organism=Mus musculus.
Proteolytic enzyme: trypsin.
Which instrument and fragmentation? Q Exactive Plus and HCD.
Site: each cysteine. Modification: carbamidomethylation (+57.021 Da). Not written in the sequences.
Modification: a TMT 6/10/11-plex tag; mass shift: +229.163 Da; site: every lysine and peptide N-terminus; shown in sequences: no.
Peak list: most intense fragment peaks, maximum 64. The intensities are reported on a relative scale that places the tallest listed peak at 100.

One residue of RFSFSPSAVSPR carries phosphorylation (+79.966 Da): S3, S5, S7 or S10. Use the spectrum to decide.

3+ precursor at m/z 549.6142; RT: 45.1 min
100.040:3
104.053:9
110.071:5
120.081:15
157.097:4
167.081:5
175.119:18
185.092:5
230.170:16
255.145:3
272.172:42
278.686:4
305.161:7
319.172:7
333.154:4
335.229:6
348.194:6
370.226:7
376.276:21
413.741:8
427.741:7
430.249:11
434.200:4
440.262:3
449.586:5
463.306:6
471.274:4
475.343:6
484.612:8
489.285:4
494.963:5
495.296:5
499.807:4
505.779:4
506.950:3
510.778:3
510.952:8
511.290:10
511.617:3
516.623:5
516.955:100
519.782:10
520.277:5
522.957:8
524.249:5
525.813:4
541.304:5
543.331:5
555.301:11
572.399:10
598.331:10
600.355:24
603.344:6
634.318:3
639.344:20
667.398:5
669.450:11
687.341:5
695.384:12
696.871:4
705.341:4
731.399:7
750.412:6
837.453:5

So it is S10: RFSFSPSAVS[+79.9663]PR. Agreement with b7(2+) at 519.782 and b8(2+) at 555.301 is found for S10 but not for S7. b5(2+) at 427.741, b7(2+) at 519.782 and b8(2+) at 555.301: consistent with S10, not with S5. The ions b5(2+) at 427.741, b7(2+) at 519.782 and b8(2+) at 555.301 fit S10 and not S3.

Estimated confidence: 99%
Assigned peaks:
ion	m/z
immonium F	120.081
int. SP-28	157.097
int. SP-18	167.081
y1	175.119
int. SP	185.092
whole tag	230.170
y2-17	255.145
y2	272.172
y7-98(2+)	348.194
b5(2+)	427.741
y4-98	440.262
b7-18(2+)	510.778
precursor-98(3+)	516.955
b7(2+)	519.782
b8(2+)	555.301
y6-98	598.331
b3-17	603.344
b10-98(2+)	639.344
y7-98	695.384
b4-17	750.412
b5-17	837.453